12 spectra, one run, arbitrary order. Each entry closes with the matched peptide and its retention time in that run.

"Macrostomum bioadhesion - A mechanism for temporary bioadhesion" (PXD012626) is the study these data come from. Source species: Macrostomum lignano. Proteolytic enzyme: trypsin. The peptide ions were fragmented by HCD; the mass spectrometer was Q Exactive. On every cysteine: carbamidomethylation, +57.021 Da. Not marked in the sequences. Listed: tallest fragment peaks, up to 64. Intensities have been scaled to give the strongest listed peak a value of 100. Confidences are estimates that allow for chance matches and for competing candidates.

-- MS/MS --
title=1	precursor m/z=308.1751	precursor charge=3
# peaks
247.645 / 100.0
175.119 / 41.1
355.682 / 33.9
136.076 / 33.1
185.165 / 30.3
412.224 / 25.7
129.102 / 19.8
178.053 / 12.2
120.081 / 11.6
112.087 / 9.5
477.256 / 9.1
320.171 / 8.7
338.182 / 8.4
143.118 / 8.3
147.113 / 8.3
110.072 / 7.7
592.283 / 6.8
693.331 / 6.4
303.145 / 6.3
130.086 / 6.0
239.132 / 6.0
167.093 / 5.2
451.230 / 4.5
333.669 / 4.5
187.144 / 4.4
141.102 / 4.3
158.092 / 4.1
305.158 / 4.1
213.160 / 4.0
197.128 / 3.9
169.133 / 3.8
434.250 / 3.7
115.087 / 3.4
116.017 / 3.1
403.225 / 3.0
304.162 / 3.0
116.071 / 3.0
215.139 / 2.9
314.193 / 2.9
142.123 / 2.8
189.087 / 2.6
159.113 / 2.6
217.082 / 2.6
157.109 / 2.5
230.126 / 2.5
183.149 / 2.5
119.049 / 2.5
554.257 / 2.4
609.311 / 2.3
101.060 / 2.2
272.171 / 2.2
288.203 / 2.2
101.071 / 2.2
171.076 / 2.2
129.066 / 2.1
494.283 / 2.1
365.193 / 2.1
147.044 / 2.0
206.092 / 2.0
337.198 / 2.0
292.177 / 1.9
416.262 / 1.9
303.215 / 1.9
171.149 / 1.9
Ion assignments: y1 +R (175.119), y3 +YR (494.283), y3 2+ (247.645), y4 +D (609.311), y4 2+ (305.158), y5 2+ +T (355.682), y6 2+ +I (412.224), b2 +VI (213.160), y1-H2O (157.109), y1-NH3 (158.092), y2-NH3 (314.193), y3-NH3 (477.256), y3-NH3 2+ (239.132), y4-NH3 (592.283), y5-NH3 (693.331), a2 (185.165), internal-IT-CO (187.144), internal-TD-CO (189.087), internal-IT-H2O (197.128), internal-IT (215.139), internal-TD (217.082), internal-YR-CO (292.177), internal-YR (320.171), imm R-NH3 (112.087), imm Y (136.076)
Candidate: VITDYRR
Confidence in the match: 0.99
Retention time: 19.4 min

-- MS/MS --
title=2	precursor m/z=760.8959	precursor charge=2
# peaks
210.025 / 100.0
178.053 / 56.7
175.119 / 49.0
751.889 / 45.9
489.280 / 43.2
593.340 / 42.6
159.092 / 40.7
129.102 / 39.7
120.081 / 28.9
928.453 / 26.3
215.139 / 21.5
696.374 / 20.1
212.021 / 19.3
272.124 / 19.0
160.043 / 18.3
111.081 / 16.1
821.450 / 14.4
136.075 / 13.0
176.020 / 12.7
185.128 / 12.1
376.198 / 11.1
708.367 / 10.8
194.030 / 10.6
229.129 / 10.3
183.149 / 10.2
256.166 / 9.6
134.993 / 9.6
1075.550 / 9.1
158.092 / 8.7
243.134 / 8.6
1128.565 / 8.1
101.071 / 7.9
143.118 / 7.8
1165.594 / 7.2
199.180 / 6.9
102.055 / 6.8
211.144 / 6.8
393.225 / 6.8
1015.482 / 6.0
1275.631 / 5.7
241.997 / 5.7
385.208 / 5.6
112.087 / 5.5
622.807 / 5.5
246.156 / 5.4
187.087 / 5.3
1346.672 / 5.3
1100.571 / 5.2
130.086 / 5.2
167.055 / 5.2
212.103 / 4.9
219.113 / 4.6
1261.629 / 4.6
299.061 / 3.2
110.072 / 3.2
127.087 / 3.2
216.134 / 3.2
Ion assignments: y1 +R (175.119), y2 +A (246.156), y3 +F (393.225), y5 +SI (593.340), y6 +D (708.367), y7 +L (821.450), y8 2+ +R (489.280), y11 2+ +LWD (696.374), b2 +EL (243.134), b7 (928.453), b8 +S (1015.482), b9 +I (1128.565), b10 +F (1275.631), b11 +A (1346.672), y1-NH3 (158.092), y2-NH3 (229.129), y3-NH3 (376.198), y9-NH3 (1075.550), y10-NH3 (1261.629), a1 (102.055), a2 (215.139), a9 (1100.571), precursor-H2O 2+ (751.889), internal-FA (219.113), imm R-NH3 (112.087), imm F (120.081), imm W (159.092)
Candidate: ELWDRLDSIFAR
Confidence in the match: 0.99
Retention time: 45.6 min

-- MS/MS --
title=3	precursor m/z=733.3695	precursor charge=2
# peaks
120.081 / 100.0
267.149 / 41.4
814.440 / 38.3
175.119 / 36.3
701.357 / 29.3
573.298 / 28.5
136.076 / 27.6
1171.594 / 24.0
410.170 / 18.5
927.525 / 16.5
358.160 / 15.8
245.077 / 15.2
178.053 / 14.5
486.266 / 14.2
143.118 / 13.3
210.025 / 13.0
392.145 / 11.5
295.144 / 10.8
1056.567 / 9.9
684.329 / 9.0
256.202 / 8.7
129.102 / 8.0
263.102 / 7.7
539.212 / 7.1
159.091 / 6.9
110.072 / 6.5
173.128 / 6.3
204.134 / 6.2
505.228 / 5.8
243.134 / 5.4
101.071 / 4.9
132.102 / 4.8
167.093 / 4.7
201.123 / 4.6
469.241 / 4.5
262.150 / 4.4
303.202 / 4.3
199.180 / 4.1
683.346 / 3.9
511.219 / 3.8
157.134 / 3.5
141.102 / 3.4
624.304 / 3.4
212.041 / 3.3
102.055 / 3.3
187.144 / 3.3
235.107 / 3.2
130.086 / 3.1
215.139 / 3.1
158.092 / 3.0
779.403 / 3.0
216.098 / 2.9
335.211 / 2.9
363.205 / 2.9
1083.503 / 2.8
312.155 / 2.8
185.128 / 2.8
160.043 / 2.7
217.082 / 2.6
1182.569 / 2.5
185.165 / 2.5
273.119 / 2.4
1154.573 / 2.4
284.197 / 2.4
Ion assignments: y1 +R (175.119), y4 +PVD (486.266), y5 +S (573.298), y6 +Q (701.357), y7 +L (814.440), y8 +L (927.525), y9 +E (1056.567), y10 +D (1171.594), b2 +FF (295.144), b3 +D (410.170), b4 +E (539.212), y1-NH3 (158.092), y2-NH3 (273.119), y4-NH3 (469.241), y6-H2O (683.346), y6-NH3 (684.329), y10-NH3 (1154.573), a2 (267.149), a4 (511.219), internal-EL-CO (215.139), internal-QS (216.098), internal-DE-CO (217.082), internal-FD-CO (235.107), internal-EL (243.134), internal-DE (245.077), internal-FD (263.102), internal-PVD (312.155), internal-DEL (358.160), internal-FDE (392.145), internal-FDEL (505.228), imm Q (101.071), imm E (102.055), imm F (120.081)
Candidate: FFDELLQSPVDR
Confidence in the match: 0.99
Retention time: 41.6 min

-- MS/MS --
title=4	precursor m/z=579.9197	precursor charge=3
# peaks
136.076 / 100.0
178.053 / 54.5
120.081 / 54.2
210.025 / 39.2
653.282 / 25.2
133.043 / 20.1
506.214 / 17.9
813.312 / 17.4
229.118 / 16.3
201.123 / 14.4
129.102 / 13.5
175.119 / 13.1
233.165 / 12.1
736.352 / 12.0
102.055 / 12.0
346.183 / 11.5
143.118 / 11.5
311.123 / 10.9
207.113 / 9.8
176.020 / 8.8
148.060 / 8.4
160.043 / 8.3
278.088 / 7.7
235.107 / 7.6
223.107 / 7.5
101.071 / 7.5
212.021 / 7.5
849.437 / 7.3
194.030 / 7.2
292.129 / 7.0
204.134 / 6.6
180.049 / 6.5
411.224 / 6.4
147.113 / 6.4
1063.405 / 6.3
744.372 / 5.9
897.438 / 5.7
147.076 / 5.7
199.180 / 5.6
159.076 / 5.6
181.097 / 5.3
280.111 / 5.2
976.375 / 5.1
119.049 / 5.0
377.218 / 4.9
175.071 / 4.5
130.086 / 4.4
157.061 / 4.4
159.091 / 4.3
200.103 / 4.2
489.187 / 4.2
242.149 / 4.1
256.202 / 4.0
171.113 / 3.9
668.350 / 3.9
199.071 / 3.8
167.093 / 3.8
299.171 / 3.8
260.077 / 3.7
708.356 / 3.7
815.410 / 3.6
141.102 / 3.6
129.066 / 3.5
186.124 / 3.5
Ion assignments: y1 +R (175.119), y3 +GN (346.183), y4 +C (506.214), y5 +F (653.282), y6 +C (813.312), y7 +Y (976.375), y8 +S (1063.405), b2 +YA (235.107), b3 +G (292.129), y4-NH3 (489.187), b8-H2O (744.372), a2 (207.113), internal-AG (129.066), internal-GI-CO (143.118), internal-AS (159.076), internal-GI (171.113), internal-QA (200.103), internal-IQ (242.149), internal-GIQ (299.171), imm Q (101.071), imm F (120.081), imm C(cam) (133.043), imm Y (136.076)
Candidate: YAGIQAASYCFCGNR
Confidence in the match: 0.99
Retention time: 33.7 min

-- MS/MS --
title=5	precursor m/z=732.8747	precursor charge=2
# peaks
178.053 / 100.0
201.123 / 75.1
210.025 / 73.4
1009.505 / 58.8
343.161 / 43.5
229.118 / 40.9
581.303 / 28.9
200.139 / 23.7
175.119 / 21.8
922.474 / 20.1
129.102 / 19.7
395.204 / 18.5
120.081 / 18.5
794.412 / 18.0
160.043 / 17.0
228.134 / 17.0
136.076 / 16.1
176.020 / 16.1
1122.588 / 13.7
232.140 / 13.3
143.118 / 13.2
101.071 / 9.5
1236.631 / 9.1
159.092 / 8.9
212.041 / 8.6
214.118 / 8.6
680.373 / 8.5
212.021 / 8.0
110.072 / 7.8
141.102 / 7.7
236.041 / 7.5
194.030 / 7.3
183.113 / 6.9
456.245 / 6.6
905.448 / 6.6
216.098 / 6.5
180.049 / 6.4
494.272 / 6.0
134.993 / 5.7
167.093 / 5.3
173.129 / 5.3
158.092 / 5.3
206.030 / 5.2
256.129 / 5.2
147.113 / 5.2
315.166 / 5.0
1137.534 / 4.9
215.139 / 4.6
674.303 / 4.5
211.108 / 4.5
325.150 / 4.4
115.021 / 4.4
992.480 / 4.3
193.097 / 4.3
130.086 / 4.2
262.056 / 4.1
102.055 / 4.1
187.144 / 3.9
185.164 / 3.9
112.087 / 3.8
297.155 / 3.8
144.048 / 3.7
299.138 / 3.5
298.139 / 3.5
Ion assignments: y1 +R (175.119), y2 +G (232.140), y3 +Y (395.204), y4 +V (494.272), y5 +S (581.303), y6 +V (680.373), y7 +N (794.412), y8 +Q (922.474), y9 +S (1009.505), y10 +L (1122.588), y11 +N (1236.631), b2 +DI (229.118), b3 +N (343.161), b4 +L (456.245), y1-NH3 (158.092), y8-NH3 (905.448), y9-NH3 (992.480), b2-H2O (211.108), b3-H2O (325.150), a2 (201.123), a3 (315.166), internal-IN-CO (200.139), internal-NV (214.118), internal-SQ (216.098), internal-IN (228.134), imm Q (101.071), imm R-NH3 (112.087), imm Y (136.076)
Candidate: DINLSQNVSVYGR
Confidence in the match: 0.99
Retention time: 33.8 min

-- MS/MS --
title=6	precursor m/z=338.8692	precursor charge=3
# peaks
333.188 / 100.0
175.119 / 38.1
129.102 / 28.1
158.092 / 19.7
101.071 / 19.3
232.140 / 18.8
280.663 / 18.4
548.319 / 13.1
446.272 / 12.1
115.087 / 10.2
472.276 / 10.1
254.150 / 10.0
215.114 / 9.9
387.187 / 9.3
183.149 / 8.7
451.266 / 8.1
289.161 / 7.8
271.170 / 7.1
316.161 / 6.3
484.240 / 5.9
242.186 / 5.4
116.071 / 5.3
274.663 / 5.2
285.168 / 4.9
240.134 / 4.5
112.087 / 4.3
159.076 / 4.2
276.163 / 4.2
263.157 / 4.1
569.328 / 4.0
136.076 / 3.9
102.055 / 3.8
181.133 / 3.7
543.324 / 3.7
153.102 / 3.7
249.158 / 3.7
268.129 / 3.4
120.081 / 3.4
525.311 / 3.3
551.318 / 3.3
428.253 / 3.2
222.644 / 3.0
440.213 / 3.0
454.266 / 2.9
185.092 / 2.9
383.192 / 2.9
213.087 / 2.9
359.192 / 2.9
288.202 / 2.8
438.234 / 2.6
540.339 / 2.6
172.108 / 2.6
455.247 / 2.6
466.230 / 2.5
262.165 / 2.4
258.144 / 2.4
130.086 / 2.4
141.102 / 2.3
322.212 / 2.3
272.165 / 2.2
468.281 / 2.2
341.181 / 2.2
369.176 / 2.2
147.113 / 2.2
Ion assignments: y1 +R (175.119), y2 +G (232.140), y3 +T (333.188), y4 +I (446.272), y5 +P (543.324), y5 2+ (272.165), b2 +LK (242.186), b4 +ET (472.276), b5 +P (569.328), b5 2+ (285.168), y1-NH3 (158.092), y2-NH3 (215.114), y3-NH3 (316.161), y5-H2O (525.311), b4-H2O (454.266), b4-NH3 (455.247), b5-H2O (551.318), b5-H2O 2+ (276.163), internal-TG (159.076), internal-KE-H2O (240.134), internal-KE (258.144), internal-KET-H2O (341.181), internal-KET (359.192), imm E (102.055), imm R-NH3 (112.087)
Candidate: LKETPITGR
Confidence in the match: 0.98
Retention time: 20.0 min

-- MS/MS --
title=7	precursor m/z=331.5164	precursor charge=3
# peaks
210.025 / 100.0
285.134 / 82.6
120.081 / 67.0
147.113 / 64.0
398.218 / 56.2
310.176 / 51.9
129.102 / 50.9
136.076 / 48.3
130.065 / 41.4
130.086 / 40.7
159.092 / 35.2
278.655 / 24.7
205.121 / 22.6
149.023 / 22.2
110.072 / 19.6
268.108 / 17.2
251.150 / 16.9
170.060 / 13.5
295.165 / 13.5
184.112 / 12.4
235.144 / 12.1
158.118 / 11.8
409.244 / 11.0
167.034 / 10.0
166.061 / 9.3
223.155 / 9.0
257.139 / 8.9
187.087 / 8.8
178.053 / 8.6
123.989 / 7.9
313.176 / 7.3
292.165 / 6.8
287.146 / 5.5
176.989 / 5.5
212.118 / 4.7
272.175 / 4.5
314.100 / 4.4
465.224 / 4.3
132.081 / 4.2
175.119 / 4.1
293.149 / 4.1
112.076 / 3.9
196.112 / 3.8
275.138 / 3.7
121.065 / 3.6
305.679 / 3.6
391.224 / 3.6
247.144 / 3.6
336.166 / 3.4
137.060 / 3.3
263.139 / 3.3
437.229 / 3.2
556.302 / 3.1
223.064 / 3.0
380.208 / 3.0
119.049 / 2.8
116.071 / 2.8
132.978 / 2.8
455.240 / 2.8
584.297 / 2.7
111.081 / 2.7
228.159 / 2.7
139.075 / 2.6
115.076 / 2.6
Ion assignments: y1 +K (147.113), y2 +Y (310.176), y3 +V (409.244), b2 +FH (285.134), b3 +L (398.218), b4 +W (584.297), y1-H2O (129.102), y1-NH3 (130.086), y2-H2O (292.165), y2-NH3 (293.149), b3-H2O (380.208), a2 (257.139), a4 (556.302), internal-HL-CO (223.155), internal-VY-CO (235.144), internal-HL (251.150), internal-VY (263.139), internal-HLW (437.229), imm H (110.072), imm F (120.081), imm Y (136.076), imm W (159.092)
Candidate: FHLWVYK
Confidence in the match: 0.98
Retention time: 36.3 min

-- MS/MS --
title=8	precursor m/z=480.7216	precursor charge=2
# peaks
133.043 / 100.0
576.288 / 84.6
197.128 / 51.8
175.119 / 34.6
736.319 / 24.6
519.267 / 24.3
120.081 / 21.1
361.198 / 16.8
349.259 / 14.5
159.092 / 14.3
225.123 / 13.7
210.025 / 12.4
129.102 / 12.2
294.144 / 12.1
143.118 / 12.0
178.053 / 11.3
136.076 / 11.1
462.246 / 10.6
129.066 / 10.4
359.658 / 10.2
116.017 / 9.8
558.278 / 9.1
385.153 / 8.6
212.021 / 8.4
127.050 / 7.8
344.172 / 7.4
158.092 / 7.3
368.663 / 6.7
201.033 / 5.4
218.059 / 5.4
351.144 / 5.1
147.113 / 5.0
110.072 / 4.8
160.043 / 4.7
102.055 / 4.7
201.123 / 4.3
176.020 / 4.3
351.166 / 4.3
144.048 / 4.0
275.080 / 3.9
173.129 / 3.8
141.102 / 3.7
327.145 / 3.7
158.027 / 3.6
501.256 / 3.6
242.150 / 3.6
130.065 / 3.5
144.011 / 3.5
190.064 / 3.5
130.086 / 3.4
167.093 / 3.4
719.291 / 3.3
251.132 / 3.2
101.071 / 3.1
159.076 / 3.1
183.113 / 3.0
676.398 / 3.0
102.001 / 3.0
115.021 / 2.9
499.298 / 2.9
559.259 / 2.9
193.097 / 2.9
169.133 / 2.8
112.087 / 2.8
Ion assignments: y1 +R (175.119), y2 +W (361.198), y3 +T (462.246), y4 +G (519.267), y5 +G (576.288), y6 +C (736.319), y6 2+ (368.663), b2 +[-17.0265]-QI (225.123), b3 +C (385.153), y1-NH3 (158.092), y2-NH3 (344.172), y4-H2O (501.256), y4-H2O 2+ (251.132), y5-H2O (558.278), y5-NH3 (559.259), y6-NH3 (719.291), y6-H2O 2+ (359.658), a2 (197.128), internal-GT (159.076), internal-CG-CO (190.064), internal-CG (218.059), internal-CGG (275.080), imm Q (101.071), imm R-NH3 (112.087), imm C(cam) (133.043), imm W (159.092)
Candidate: [-17.0265]-QICGGTWR
Confidence in the match: 0.99
Retention time: 33.1 min

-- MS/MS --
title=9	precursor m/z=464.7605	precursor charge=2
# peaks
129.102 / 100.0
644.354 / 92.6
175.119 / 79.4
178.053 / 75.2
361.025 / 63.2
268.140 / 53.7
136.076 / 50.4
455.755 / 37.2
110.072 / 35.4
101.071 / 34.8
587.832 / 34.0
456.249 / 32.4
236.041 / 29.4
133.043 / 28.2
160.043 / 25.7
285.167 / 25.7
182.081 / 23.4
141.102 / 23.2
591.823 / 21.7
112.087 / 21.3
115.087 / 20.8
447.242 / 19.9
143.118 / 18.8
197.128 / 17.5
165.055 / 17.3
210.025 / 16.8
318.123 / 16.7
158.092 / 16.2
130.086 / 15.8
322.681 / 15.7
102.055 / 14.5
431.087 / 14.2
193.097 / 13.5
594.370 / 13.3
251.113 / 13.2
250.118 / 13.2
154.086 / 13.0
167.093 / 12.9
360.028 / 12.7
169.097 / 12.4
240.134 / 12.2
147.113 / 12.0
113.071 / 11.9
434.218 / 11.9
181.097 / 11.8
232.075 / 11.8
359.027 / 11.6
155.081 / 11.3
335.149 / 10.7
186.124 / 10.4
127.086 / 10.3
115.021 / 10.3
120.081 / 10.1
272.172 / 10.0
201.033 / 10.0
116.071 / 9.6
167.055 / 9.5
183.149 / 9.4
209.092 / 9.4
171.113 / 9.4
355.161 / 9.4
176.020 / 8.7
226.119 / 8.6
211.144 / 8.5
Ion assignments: y1 +R (175.119), y2 +C (335.149), y3 +V (434.218), y5 +PL (644.354), y5 2+ (322.681), b2 +QR (285.167), b5 +PLV (594.370), y1-NH3 (158.092), y2-NH3 (318.123), b2-NH3 (268.140), a1 (101.071), precursor-H2O 2+ (455.755), precursor-NH3 2+ (456.249), imm R-NH3 (112.087), imm C(cam) (133.043)
Candidate: QRPLVCR
Confidence in the match: 0.90
Retention time: 17.1 min

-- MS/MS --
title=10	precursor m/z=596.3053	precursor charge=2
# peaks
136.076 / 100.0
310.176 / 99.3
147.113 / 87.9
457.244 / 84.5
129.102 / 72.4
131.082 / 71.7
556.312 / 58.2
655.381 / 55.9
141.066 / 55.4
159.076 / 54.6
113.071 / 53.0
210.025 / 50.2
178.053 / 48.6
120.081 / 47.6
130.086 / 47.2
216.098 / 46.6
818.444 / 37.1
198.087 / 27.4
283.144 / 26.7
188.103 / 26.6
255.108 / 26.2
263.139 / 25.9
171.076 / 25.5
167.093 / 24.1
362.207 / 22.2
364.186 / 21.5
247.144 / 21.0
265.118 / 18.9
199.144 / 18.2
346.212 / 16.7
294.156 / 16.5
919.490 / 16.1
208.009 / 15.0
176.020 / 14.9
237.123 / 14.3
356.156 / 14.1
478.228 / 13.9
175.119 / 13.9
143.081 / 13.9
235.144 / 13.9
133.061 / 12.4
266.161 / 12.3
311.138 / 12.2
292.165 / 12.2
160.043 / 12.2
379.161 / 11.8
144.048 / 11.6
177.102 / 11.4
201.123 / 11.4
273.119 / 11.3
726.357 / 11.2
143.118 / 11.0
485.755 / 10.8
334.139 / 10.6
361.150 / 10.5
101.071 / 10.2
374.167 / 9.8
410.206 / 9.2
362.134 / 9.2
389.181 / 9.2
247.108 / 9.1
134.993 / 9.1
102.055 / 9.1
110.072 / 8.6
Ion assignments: y1 +K (147.113), y2 +Y (310.176), y3 +F (457.244), y4 +V (556.312), y5 +V (655.381), y6 +Y (818.444), y7 +T (919.490), b2 +GT (159.076), b3 +N (273.119), b4 +T (374.167), y1-H2O (129.102), y1-NH3 (130.086), y2-H2O (292.165), b2-H2O (141.066), b3-H2O (255.108), b4-H2O (356.156), a2 (131.082), internal-TN-CO (188.103), internal-TN-H2O (198.087), internal-VV (199.144), internal-TN (216.098), internal-YV-CO (235.144), internal-TY-CO (237.123), internal-TY-H2O (247.108), internal-VF (247.144), internal-YV (263.139), internal-TY (265.118), internal-FY-CO (283.144), internal-FY (311.138), internal-VVF (346.212), internal-NTY-H2O (361.150), internal-YVV (362.207), internal-TYV (364.186), internal-NTY (379.161), internal-VFY (410.206), internal-NTYV (478.228), imm F (120.081), imm Y (136.076)
Candidate: GTNTYVVFYK
Confidence in the match: 0.99
Retention time: 33.9 min

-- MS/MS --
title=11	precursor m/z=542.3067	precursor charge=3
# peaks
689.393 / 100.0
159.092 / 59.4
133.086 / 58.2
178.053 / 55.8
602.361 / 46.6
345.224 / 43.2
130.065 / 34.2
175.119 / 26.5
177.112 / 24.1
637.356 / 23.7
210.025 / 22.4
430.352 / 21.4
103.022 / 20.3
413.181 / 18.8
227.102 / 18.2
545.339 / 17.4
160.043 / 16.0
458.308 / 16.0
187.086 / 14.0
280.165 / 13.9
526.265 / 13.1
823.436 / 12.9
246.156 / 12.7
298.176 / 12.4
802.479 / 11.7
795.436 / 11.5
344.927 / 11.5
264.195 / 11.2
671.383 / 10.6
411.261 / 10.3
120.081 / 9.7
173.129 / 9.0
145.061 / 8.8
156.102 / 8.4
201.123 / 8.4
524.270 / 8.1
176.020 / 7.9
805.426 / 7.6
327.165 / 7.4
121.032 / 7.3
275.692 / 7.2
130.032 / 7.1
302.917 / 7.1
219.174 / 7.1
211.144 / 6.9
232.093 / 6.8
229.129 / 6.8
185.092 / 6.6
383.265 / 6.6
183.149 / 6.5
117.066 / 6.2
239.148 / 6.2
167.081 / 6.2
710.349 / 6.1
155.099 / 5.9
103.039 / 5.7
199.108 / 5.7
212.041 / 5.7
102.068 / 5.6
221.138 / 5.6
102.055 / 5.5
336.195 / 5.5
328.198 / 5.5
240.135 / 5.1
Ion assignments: y1 +R (175.119), y2 +A (246.156), y3 +V (345.224), y4 +I (458.308), y5 +S (545.339), y6 +G (602.361), y7 +S (689.393), y8 +L (802.479), b2 +IP (211.144), b3 +S (298.176), b4 +L (411.261), b6 +PE (637.356), b7 +W (823.436), y2-NH3 (229.129), y3-NH3 (328.198), y7-H2O (671.383), y7-H2O 2+ (336.195), b3-H2O (280.165), b7-H2O (805.426), a2 (183.149), a4 (383.265), a7 (795.436), internal-SG-CO (117.066), internal-SG (145.061), internal-PS-H2O (167.081), internal-SL-CO (173.129), internal-PS (185.092), internal-PE-CO (199.108), internal-SL (201.123), internal-PE (227.102), internal-SGS (232.093), internal-PEW (413.181), internal-PSLPE (524.270), internal-LPEW (526.265), internal-PSLPEW (710.349), imm E (102.055), imm W (159.092)
Candidate: IPSLPEWLSGSIVAR
Confidence in the match: 0.99
Retention time: 48.2 min

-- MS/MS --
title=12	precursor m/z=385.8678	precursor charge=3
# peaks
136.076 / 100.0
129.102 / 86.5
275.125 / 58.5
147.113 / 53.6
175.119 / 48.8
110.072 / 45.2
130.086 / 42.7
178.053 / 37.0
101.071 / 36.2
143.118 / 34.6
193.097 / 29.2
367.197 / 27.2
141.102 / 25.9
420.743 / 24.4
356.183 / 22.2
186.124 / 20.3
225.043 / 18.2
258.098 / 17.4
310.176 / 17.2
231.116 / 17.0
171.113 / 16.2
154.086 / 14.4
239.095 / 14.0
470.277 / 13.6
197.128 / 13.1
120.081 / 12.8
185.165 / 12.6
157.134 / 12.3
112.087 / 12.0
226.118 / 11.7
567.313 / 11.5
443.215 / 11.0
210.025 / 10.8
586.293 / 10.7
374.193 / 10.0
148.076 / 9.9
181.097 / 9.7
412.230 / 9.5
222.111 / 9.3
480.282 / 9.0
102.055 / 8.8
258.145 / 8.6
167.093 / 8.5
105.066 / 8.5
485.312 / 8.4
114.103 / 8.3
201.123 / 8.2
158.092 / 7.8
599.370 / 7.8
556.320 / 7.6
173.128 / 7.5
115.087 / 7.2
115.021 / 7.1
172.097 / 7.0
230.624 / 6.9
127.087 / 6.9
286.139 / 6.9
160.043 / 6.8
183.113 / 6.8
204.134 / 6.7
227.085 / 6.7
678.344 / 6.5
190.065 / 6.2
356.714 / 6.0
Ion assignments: y1 +K (147.113), y2 +Y (310.176), y3 +G (367.197), y4 +L (480.282), y5 +S (567.313), b2 +HH (275.125), b3 +V (374.193), b4 2+ +S (231.116), y1-H2O (129.102), y1-NH3 (130.086), y6-NH3 (678.344), b3-H2O (356.183), b4-H2O (443.215), b4-H2O 2+ (222.111), b5-H2O 2+ (286.139), internal-SLG (258.145), imm Q (101.071), imm H (110.072), imm Y (136.076)
Candidate: HHVSQSLGYK
Confidence in the match: 0.99
Retention time: 17.5 min